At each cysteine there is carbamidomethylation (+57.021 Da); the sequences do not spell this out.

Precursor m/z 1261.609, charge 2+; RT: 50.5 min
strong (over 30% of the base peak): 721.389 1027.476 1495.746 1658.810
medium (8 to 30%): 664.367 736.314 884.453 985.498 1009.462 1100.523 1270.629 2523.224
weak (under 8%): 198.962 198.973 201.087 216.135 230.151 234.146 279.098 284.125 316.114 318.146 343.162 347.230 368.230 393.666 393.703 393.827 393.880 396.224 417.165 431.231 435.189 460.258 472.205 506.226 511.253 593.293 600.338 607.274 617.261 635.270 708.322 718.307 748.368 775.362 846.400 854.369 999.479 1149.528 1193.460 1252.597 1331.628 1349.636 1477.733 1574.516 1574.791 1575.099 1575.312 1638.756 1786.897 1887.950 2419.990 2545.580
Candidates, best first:
1) GVYDAETKYPQGIDTYGPGYISK - high, 99%
Modified residues: none
Chemical formula: C115H168N26O38
Monoisotopic mass: 2521.2013 Da
Explained intensity: 81%
Protein match: Formate acetyltransferase (pflB, A0AAE6IX37)
Protein positions: 65-87
Neutral mass: 2521.203 Da
Peak annotations:
* 234.146 = y2+
* 347.230 = y3+
* 664.367 = y6+
* 721.389 = y7+
* 884.453 = y8+
* 985.498 = y9+
* 1100.523 = y10+
* 1270.629 = y12+
* 1495.746 = y14+
* 748.368 = y14++
* 1658.810 = y15+
* 1786.897 = y16+
* 1887.950 = y17+
* 435.189 = b4+
* 506.226 = b5+
* 635.270 = b6+
* 736.314 = b7+
* 1027.476 = b9+
* 1252.597 = b11+
* 1638.756 = b15+
* 216.135 = y2-H2O+
* 1477.733 = y14-H2O+
* 617.261 = b6-H2O+
* 718.307 = b7-H2O+
* 846.400 = b8-H2O+
* 1009.462 = b9-H2O+
* 607.274 = a6+
* 708.322 = a7+
* 999.479 = a9+
* 201.087 = int(AE)
* 230.151 = int(TK)
* 279.098 = int(YD)
* 316.114 = int(DAE)
* 318.146 = int(YGP)
* 396.224 = int(PQGI)
* 417.165 = int(DAET)
* 431.231 = int(PGYI)
* 511.253 = int(PQGID)

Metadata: Experimental condition: organism: Treponema phagedenis; material: cell pellet. Digestion: trypsin. Spectra from Q Exactive.